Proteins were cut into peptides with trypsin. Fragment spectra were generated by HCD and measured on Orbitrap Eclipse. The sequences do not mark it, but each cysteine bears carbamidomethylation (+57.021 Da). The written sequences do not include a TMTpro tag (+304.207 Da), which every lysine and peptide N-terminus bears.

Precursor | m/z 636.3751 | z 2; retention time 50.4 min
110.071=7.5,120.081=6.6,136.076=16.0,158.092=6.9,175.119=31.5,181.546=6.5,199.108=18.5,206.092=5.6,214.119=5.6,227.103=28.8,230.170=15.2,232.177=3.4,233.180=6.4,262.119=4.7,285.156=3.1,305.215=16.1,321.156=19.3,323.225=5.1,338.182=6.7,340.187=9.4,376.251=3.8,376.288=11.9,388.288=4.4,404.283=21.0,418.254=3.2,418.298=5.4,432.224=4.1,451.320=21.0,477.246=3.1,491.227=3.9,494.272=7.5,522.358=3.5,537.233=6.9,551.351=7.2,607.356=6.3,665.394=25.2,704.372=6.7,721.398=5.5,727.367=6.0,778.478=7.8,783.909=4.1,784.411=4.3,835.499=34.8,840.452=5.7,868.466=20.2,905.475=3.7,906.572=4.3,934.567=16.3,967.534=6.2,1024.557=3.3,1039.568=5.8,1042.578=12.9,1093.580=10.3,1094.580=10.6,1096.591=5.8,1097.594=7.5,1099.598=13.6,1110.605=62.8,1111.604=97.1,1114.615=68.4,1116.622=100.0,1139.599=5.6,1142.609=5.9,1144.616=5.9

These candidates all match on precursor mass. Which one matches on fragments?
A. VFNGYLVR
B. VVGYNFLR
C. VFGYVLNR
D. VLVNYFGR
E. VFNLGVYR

Best fit: E

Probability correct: 99%
Matched peaks: 120.081 [imm F]; 136.076 [imm Y]; 158.092 [y1-NH3]; 175.119 [y1]; 285.156 [internal-NLG]; 305.215 [tag ion]; 321.156 [y2-NH3]; 338.182 [y2]; 376.288 [a1]; 404.283 [b1]; 432.224 [internal-FNLG]; 477.246 [y4-NH3]; 494.272 [y4]; 551.351 [b2]; 607.356 [y5]; 665.394 [b3]; 704.372 [y6-NH3]; 721.398 [y6]; 778.478 [b4]; 835.499 [b5]; 868.466 [y7]; 906.572 [a6]; 934.567 [b6]